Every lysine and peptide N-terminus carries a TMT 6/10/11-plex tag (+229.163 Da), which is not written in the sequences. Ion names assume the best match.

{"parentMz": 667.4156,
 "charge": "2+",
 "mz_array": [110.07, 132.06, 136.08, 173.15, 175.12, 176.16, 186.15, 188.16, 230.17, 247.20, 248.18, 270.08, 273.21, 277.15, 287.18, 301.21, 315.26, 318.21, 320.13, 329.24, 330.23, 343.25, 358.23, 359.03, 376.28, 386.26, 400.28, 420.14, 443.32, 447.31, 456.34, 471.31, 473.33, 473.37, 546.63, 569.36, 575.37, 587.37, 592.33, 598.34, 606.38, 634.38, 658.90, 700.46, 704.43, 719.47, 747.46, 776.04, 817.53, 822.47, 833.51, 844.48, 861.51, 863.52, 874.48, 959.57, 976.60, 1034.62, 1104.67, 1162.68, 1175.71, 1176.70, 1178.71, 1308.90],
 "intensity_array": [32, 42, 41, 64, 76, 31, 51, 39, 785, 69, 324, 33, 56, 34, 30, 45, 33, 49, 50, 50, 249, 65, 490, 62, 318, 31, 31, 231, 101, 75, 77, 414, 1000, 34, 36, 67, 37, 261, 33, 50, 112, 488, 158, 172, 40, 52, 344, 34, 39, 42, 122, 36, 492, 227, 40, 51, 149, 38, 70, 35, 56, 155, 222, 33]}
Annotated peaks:
m/z 473.33: y2
m/z 230.17: tag ion
m/z 861.51: b5
m/z 358.23: b1
m/z 634.38: b3
m/z 471.31: b2
m/z 747.46: b4
m/z 376.28: y1
m/z 587.37: y3
m/z 330.23: a1
m/z 863.52: y5
m/z 700.46: y4
m/z 658.90: prec-NH3++
m/z 976.60: y6
m/z 833.51: a5
m/z 606.38: a3
m/z 443.32: a2
m/z 569.36: y3-H2O
m/z 719.47: a4
m/z 136.08: immonium Y
m/z 844.48: b5-NH3
m/z 277.15: LY internal
Peptide candidates: {"QLYLNPK": 0.99}
Formula: C57[13C]8H106N12[15N]2O15
Calculated mass: 1332.8171 Da
Precursor mass error: -0.4 ppm
Share of listed intensity explained: 69%
Bond coverage: 6 of 6

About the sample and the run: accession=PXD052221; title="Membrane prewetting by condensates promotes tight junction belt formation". Species of origin: Canis lupus familiaris. Sample details: strain: MDCK-II. Protease for the digest: trypsin. The measurements were made on Orbitrap Fusion Lumos.